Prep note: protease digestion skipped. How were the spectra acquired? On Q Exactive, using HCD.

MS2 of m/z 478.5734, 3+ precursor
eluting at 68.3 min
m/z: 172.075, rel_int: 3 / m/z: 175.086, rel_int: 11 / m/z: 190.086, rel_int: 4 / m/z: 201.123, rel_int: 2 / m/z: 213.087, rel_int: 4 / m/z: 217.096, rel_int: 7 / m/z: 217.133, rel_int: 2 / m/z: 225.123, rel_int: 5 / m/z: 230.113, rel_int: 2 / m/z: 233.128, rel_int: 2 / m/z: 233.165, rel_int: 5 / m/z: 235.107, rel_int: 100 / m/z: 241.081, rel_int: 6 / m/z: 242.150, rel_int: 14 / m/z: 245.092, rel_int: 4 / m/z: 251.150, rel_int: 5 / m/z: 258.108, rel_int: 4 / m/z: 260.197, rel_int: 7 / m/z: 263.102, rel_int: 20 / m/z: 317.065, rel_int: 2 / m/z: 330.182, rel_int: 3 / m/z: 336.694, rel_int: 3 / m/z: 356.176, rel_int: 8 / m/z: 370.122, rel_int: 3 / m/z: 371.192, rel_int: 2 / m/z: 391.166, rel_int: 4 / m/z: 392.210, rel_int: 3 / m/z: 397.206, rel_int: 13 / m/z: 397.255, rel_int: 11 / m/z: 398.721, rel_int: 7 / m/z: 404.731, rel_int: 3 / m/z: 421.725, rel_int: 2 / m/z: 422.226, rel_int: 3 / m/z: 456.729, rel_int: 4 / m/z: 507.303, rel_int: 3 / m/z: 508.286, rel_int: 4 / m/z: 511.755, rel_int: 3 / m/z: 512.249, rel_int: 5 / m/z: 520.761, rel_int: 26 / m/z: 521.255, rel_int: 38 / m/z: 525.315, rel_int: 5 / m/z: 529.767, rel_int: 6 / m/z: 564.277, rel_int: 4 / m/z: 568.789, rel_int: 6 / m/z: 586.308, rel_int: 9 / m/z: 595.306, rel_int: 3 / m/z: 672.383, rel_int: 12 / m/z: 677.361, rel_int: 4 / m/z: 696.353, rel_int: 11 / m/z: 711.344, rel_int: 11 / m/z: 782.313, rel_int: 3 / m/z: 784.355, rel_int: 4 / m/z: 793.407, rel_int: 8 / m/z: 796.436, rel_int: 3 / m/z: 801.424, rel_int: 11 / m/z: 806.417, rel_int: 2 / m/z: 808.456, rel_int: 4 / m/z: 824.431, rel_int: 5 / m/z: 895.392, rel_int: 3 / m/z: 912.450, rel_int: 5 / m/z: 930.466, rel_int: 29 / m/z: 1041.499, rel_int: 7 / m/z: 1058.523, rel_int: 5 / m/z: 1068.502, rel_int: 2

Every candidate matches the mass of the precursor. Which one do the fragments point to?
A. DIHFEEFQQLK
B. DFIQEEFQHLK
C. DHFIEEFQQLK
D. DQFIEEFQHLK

B, that is, DFIQEEFQHLK. Number of matched b and y ions: 1 for A, 11 for B, 1 for C and 8 for D.

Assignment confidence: near certain
Assignments: 230.113: internal QE-CO | 235.107: a2 | 242.150: internal IQ | 245.092: b2-H2O | 251.150: internal HL | 258.108: internal QE | 260.197: y2 | 263.102: b2 | 336.694: y5++ | 371.192: internal IQE | 392.210: y6-H2O++ | 397.255: y3 | 456.729: y7-H2O++ | 507.303: y4-H2O | 508.286: y4-NH3 | 520.761: y8-H2O++ | 521.255: y8-NH3++ | 525.315: y4 | 529.767: y8++ | 586.308: y9++ | 672.383: y5 | 801.424: y6 | 912.450: y7-H2O | 930.466: y7 | 1041.499: y8-NH3 | 1058.523: y8